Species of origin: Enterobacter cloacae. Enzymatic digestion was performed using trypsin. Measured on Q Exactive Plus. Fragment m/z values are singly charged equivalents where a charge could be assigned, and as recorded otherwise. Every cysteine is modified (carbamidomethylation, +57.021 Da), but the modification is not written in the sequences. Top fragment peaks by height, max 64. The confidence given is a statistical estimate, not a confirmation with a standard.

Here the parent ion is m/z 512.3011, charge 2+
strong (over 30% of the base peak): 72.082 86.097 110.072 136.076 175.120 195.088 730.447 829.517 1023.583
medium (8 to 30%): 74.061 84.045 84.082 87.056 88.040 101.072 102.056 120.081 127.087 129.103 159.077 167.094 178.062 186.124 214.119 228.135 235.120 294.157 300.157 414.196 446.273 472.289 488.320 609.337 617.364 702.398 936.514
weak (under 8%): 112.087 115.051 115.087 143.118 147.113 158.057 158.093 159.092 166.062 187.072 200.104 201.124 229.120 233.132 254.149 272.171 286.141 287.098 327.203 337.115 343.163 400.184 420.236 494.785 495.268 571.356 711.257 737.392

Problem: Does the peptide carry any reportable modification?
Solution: No, none.

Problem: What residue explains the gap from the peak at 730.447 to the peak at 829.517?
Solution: Between the peaks lies a gap of 99.070, matching valine (V), for which the residue mass is 99.068.

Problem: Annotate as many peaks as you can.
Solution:
72.082  imm V
84.045  imm E-H2O
86.097  imm L/I
102.056  imm E
110.072  imm H
112.087  imm R-NH3
158.093  y1-NH3
167.094  a2
175.120  y1
195.088  b2
201.124  int IS
294.157  b3
488.320  y4
617.364  y5
730.447  y6
829.517  y7

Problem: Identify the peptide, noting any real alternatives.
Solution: GHVLELISR
ID confidence: 0.99

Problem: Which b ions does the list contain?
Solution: b2 and b3.